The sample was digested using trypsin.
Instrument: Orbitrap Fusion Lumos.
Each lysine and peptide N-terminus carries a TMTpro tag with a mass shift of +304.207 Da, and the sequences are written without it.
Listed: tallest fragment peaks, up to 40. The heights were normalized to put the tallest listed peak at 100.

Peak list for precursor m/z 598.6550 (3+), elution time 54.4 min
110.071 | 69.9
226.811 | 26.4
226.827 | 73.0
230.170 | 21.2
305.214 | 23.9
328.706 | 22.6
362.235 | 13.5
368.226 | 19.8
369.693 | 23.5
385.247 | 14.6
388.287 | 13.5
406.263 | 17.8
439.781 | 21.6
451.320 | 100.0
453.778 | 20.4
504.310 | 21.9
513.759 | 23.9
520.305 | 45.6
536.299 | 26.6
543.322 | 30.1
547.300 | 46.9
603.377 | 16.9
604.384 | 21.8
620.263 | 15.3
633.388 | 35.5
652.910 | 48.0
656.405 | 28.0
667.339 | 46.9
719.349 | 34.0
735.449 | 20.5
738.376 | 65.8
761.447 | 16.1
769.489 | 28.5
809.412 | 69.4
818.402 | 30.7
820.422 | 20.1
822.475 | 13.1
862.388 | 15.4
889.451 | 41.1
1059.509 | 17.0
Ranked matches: {"GSSMAAYSHFK": 0.99}
Calculated mass: 1792.9427 Da
Error: +0.2 ppm
Explained intensity: 39%
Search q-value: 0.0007
Protein match: Cytochrome c domain-containing protein (Bd0284, Q6MR17)
Organism: Bdellovibrio bacteriovorus
Neutral mass: 1792.943 Da
Peak labels:
110.071 | 69.9 = H immonium
226.811 | 26.4 = unknown
226.827 | 73.0 = unknown
230.170 | 21.2 = unknown
305.214 | 23.9 = cleaved tag
328.706 | 22.6 = unknown
362.235 | 13.5 = b(1)
368.226 | 19.8 = y(3)^2
369.693 | 23.5 = unknown
385.247 | 14.6 = unknown
388.287 | 13.5 = unknown
406.263 | 17.8 = unknown
439.781 | 21.6 = unknown
451.320 | 100.0 = y(1)
453.778 | 20.4 = unknown
504.310 | 21.9 = unknown
513.759 | 23.9 = unknown
520.305 | 45.6 = unknown
536.299 | 26.6 = b(3)
543.322 | 30.1 = unknown
547.300 | 46.9 = unknown
603.377 | 16.9 = unknown
604.384 | 21.8 = unknown
620.263 | 15.3 = unknown
633.388 | 35.5 = unknown
652.910 | 48.0 = unknown
656.405 | 28.0 = unknown
667.339 | 46.9 = b(4)
719.349 | 34.0 = unknown
735.449 | 20.5 = y(3)
738.376 | 65.8 = b(5)
761.447 | 16.1 = unknown
769.489 | 28.5 = unknown
809.412 | 69.4 = b(6)
818.402 | 30.7 = unknown
820.422 | 20.1 = unknown
822.475 | 13.1 = y(4)
862.388 | 15.4 = unknown
889.451 | 41.1 = unknown
1059.509 | 17.0 = b(8)